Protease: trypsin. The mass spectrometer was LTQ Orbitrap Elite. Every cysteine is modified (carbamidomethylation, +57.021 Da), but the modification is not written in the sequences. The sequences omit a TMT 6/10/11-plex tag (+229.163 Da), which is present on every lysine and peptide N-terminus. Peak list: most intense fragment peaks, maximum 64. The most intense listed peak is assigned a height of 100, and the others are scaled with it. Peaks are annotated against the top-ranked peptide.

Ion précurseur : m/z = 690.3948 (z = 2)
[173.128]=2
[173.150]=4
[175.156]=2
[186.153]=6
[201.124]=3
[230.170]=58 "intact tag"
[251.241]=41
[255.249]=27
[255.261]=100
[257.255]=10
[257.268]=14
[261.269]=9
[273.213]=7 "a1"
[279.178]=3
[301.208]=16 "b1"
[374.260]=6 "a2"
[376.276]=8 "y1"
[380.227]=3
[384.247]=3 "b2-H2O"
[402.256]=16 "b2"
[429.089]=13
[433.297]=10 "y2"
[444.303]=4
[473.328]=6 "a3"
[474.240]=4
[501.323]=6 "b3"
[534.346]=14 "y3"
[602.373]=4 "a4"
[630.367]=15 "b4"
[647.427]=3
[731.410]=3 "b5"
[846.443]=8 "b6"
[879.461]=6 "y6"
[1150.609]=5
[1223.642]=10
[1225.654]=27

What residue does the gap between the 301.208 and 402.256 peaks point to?
The spacing of 101.048 matches threonine (T), whose residue mass is 101.048.

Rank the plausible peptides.
ATVETDTGK - 0.99

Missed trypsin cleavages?
Zero.

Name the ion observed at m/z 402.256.
The peak at m/z 402.256 comes from b2, that is, the first 2 residues (AT), charge 1+.

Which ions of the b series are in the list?
b1, b2, b3, b4, b5 and b6.